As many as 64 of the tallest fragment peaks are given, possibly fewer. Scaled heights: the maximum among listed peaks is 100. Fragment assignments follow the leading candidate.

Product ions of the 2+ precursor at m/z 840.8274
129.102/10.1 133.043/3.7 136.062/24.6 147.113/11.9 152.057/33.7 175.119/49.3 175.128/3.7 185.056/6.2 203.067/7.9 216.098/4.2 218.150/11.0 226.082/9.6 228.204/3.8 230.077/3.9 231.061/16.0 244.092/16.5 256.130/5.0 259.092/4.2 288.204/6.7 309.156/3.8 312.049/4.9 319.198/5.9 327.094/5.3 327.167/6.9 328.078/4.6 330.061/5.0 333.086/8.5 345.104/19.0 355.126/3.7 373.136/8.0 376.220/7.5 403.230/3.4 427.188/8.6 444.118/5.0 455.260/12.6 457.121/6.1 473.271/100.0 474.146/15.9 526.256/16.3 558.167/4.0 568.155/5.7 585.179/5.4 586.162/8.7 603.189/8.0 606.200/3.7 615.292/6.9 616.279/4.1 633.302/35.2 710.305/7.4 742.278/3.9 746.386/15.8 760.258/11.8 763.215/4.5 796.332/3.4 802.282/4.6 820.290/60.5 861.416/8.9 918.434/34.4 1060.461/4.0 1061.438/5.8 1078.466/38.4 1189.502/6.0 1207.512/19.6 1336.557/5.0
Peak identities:
m/z 147.11: y1 +K
m/z 218.15: y2 +A
m/z 319.20: y3 +T
m/z 376.22: y4 +G
m/z 473.27: y5 +P
m/z 633.30: y6 +C(+57.02)
m/z 746.39: y7 +I
m/z 861.42: y8 +D
m/z 918.43: y9 +G
m/z 1078.47: y10 +C(+57.02)
m/z 1207.51: y11 +E
m/z 1336.56: y12 +E
m/z 231.06: b2 +DD
m/z 345.10: b3 +N
m/z 474.15: b4 +E
m/z 603.19: b5 +E
m/z 763.22: b6 +C(+57.02)
m/z 129.10: y1-H2O
m/z 455.26: y5-H2O
m/z 615.29: y6-H2O
m/z 616.28: y6-NH3
m/z 1060.46: y10-H2O
m/z 1061.44: y10-NH3
m/z 1189.50: y11-H2O
m/z 327.09: b3-H2O
m/z 328.08: b3-NH3
m/z 457.12: b4-NH3
m/z 585.18: b5-H2O
m/z 586.16: b5-NH3
m/z 203.07: a2
m/z 216.10: internal NE-CO
m/z 226.08: internal NE-H2O
m/z 230.08: internal DN
m/z 244.09: internal NE
m/z 256.13: internal PGT
m/z 259.09: internal EE
m/z 327.17: internal PGTA
m/z 333.09: internal C(+57.02)GD
m/z 355.13: internal NEE-H2O
m/z 373.14: internal NEE
m/z 133.04: immonium C(cam)
Suggested sequence: DDNEEC(+57.02)GDIC(+57.02)PGTAK
Certainty: very strong
Modified residues: carbamidomethylation on C6 and carbamidomethylation on C10 | Chemical formula: C64H101N19O30S2 | Theoretical neutral mass: 1679.6403 Da | Precursor error: -0.0 ppm | Share of listed intensity explained: 65% | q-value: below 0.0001 | Organism: Homo sapiens | Precursor neutral mass: 1679.640 Da | Order not shown by the fragments: none

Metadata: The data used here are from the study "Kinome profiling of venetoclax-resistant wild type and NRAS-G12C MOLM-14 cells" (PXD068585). Organism of origin: Homo sapiens. Sample conditions: strain: MOLM-14; material: cells; genotype: NRAS G12C; extract: multiplexed kinase inhibitor bead enrichment. The sample was digested using trypsin. Tandem mass spectra were obtained on Q Exactive HF by means of HCD fragmentation.